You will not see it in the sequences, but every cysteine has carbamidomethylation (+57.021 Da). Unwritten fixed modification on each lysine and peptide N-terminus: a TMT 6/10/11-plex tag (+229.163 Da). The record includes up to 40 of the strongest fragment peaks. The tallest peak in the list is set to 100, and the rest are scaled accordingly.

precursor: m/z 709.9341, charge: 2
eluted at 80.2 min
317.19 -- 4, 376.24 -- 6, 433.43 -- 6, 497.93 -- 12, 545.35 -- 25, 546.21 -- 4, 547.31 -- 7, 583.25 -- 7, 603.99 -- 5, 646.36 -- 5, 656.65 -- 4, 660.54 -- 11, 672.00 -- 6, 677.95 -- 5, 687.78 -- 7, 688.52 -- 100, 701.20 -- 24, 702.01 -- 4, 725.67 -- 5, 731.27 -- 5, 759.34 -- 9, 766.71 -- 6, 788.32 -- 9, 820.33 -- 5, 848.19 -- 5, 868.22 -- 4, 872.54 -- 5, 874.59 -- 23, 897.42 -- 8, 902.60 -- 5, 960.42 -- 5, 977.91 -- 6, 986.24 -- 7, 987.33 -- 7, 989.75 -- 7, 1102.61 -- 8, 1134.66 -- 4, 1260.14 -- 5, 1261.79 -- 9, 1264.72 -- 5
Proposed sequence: SIDTIINGK
Match confidence: confident, 99%
Modifications: only the fixed ones; Molecular formula: C57[13C]8H113N13[15N]2O19; Error: -0.7 ppm; Share of listed intensity explained: 36%; Bond coverage: 8 of 8; Source protein: Glutamate--cysteine ligase catalytic subunit (GCLC, P48506); Position in protein: 519-527; Species: Homo sapiens; Neutral mass: 1417.854 Da; Peptide ends: one end was not made by the enzyme; Order not shown by the fragments: none
Labelled peaks: y1 376.24; y2 433.43; y3 547.31; y4 660.54; y6 874.59; y7 989.75; y8 1102.61; b1 317.19; b3 545.35; b4 646.36; b5 759.34; b6 872.54; precursor-H2O^2 701.20; b3 iso1 546.21

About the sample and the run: The sample under study is from Homo sapiens. Experimental condition: fraction: 17. Peptides were generated by digestion with trypsin. Spectra were acquired by CID fragmentation; the instrument was Orbitrap Fusion Lumos. Fragment masses are of low resolution, good to about 0.5 m/z.